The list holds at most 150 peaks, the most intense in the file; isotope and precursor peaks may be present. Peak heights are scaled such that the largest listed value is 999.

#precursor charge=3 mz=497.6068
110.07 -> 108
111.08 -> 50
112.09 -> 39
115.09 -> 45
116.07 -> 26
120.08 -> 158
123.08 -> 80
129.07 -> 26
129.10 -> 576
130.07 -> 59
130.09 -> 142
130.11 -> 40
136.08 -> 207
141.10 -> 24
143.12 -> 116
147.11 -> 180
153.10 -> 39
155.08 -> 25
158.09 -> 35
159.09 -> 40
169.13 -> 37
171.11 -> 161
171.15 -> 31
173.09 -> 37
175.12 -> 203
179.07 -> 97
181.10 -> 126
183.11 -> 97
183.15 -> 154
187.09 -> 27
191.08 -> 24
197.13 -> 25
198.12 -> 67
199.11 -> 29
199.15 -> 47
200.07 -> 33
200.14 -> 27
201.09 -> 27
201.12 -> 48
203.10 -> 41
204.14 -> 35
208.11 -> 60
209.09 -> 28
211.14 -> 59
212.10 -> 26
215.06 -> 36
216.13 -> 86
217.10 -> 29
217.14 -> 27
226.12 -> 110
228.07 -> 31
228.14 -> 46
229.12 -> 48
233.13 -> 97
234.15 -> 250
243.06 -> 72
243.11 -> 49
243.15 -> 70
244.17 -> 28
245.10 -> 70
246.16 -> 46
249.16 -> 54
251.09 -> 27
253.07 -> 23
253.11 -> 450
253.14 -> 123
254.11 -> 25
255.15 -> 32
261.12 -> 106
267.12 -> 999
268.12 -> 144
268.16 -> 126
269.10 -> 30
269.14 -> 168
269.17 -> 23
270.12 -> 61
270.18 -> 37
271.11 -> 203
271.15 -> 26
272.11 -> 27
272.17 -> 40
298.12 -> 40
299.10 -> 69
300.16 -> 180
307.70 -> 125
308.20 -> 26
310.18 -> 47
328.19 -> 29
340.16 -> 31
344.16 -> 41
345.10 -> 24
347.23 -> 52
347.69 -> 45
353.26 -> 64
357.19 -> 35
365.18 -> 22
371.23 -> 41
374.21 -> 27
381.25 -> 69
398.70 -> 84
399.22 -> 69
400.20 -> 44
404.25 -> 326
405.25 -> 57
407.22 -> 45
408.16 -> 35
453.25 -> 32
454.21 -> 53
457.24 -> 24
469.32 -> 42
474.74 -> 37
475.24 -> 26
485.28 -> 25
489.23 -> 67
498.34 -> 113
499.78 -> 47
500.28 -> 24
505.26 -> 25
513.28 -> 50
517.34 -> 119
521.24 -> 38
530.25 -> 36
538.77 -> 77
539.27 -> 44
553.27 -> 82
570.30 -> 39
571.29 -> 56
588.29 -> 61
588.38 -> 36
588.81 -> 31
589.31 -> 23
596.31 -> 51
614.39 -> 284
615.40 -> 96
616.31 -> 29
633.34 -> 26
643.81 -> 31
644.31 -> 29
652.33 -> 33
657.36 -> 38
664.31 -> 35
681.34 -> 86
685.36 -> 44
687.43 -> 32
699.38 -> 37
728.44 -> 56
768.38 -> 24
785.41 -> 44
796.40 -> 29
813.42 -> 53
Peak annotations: 129.10 -> y1-H2O; 404.25 -> y4; 614.39 -> y6; 234.15 -> y2; 136.08 -> imm. Y; 147.11 -> y1; 130.09 -> y1-NH3; 181.10 -> b2-CH4SO; 268.16 -> int. PIG; 307.70 -> y6++; 517.34 -> y5; 615.40 -> y6 isotope; 216.13 -> y2-H2O; 245.10 -> b2; 381.25 -> int. PIGL; 405.25 -> y4 isotope; 571.29 -> b5-CH4SO; 728.44 -> y7; 347.23 -> y3; 344.16 -> b3-CH4SO; 371.23 -> int. IGLS; 130.11 -> y1-H2O isotope; 521.24 -> b4; 699.38 -> b6-CH4SO; 357.19 -> int. NKN; 408.16 -> b3; 217.10 -> a2; 374.21 -> int. PYI; 217.14 -> y2-H2O isotope; 308.20 -> y6++ isotope; 457.24 -> b4-CH4SO; 269.17 -> int. PIG isotope
Possible peptides:
* M[+15.9949]PYINKNPIGLSK	0.99
Theoretical neutral mass: 1489.7963 Da
Precursor mass error: +1.5 ppm
Intensity explained: 30%
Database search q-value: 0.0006
From protein: Putative Cytochrome c (NITMOv2_0738, A0A0K2G8I9)
Position in protein: 145-157
Species: Nitrospira moscoviensis
Neutral mass: 1489.799 Da

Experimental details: The sample was taken from Nitrospira moscoviensis. Sample details: strain: M-1; genome: NZ_CP011801.1; material: cells; medium: NOB mineral salts medium with nitrite; setting: membrane bioreactor, steady state; extract: membrane protein fraction (DDM solubilised). The digestion used trypsin. Acquisition was done on Q Exactive.